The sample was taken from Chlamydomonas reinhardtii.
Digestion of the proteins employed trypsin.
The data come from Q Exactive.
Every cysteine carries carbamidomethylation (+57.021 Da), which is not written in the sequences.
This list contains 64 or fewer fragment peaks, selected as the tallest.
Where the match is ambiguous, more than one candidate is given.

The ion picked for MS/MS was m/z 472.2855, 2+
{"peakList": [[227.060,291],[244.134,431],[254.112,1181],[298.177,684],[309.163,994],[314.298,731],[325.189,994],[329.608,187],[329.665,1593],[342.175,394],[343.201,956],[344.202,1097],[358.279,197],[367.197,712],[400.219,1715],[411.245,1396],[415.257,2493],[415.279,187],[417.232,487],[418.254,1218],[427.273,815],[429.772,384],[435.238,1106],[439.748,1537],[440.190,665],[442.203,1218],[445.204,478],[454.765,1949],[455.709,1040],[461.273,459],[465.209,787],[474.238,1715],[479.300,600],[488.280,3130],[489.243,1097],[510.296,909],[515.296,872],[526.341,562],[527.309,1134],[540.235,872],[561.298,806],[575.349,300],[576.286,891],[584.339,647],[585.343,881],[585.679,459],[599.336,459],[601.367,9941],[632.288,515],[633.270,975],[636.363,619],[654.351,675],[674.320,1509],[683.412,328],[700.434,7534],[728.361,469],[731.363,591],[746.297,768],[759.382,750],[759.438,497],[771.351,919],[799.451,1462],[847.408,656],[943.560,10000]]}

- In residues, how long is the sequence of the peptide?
  It has 9 residues.

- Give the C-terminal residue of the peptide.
  Lysine, written K.

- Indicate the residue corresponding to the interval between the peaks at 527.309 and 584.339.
  Spacing 57.030 -> glycine (G), residue mass 57.021.

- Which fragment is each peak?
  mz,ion
488.280,y5
601.367,y6 +L
700.434,y7 +V
244.134,b2 +DK
343.201,b3 +V
527.309,b5 +LA
584.339,b6 +G
683.412,b7 +V
400.219,y4-NH3
325.189,b3-H2O
510.296,b5-NH3
943.560,p
342.175,int(AGVN)

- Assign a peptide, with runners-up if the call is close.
  DKVLAGVNK 99%

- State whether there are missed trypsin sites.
  1, on the C-terminal side of K2.

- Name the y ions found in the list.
  y5, y6 and y7.